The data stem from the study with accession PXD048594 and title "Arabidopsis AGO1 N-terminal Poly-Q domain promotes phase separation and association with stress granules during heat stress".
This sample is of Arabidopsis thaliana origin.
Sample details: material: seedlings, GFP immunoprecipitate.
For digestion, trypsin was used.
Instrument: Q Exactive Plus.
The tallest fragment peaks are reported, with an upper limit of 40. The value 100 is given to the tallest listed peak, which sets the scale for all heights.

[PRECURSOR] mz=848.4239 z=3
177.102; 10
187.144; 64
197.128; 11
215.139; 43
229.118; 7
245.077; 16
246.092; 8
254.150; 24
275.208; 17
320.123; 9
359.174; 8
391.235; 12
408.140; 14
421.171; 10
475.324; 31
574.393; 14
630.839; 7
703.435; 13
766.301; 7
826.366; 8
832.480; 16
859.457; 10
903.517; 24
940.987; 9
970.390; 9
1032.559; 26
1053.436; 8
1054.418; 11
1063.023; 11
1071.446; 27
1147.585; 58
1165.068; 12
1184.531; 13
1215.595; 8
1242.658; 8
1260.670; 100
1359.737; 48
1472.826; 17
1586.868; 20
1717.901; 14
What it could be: {"ITGFDEYMNLVLDEAEEVSIKK": 0.99}
Elemental formula: C113H179N25O39S
Precursor mass error: -0.6 ppm
Explained intensity: 95%
Bonds covered: 17 of 21
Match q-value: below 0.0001
Precursor neutral mass: 2542.250 Da
Order not fixed by the main ion series: G3-F4, D5-E6, S19-I20
Assigned peaks: a2 = 187.144; b2-H2O = 197.128; b2 = 215.139; internal-LD = 229.118; internal-DE = 245.077; internal-MN = 246.092; b3-H2O = 254.150; y2 = 275.208; internal-GFD = 320.123; internal-MNL = 359.174; internal-DEY = 408.140; internal-TGFD = 421.171; y4 = 475.324; y5 = 574.393; y11++ = 630.839; y6 = 703.435; b7 = 826.366; y7 = 832.480; y15++ = 859.457; y8 = 903.517; y16++ = 940.987; y9 = 1032.559; b9-H2O = 1053.436; b9-NH3 = 1054.418; y18++ = 1063.023; b9 = 1071.446; y10 = 1147.585; y20++ = 1165.068; b10 = 1184.531; y21++ = 1215.595; y11-H2O = 1242.658; y11 = 1260.670; y12 = 1359.737; y13 = 1472.826; y14 = 1586.868; y15 = 1717.901